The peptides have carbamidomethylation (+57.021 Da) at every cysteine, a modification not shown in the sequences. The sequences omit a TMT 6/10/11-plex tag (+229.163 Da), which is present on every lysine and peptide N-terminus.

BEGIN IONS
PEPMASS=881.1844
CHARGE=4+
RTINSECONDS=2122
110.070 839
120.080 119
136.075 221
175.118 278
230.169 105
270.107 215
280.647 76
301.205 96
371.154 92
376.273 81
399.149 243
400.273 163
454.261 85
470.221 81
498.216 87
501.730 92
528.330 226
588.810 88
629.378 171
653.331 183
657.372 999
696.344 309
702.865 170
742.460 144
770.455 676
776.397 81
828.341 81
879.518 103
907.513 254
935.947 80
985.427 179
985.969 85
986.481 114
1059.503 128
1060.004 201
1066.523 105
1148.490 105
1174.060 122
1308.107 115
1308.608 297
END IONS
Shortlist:
1) AVQEIHPGDEVFTSYIDLLYPTEDRNDR (99%)
Formula: C153[13C]4H238N39[15N]O52
Calculated monoisotopic mass: 3520.7313 Da
Mass error: -6.5 ppm
Matched intensity: 90%
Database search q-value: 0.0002
Precursor neutral mass: 3520.708 Da
Assigned peaks: immonium H (110.07), immonium F (120.08), immonium Y (136.08), y1 (175.12), cleaved tag (230.17), int PGD (270.11), y4++ (280.65), b1 (301.21), int PGDE (399.15), b2 (400.27), b6++ (454.26), int PGDEV (498.22), y8++ (501.73), b3 (528.33), b9++ (588.81), a4 (629.38), b10++ (653.33), b4 (657.37), y11++ (696.34), b11++ (702.87), a5 (742.46), b5 (770.46), b12++ (776.40), a6 (879.52), b6 (907.51), y8-NH3 (985.43), y16++ (985.97), y17++ (1059.50), y17++ M+1 (1060.00), y9-NH3 (1148.49), y22++ (1308.11), y22++ M+1 (1308.61)

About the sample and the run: They suggest casein labelled with tandem mass tags (TMT) and measured in four runs, possibly as a method or standard test. The protein sample was treated with trypsin for digestion. Spectra were acquired by HCD fragmentation.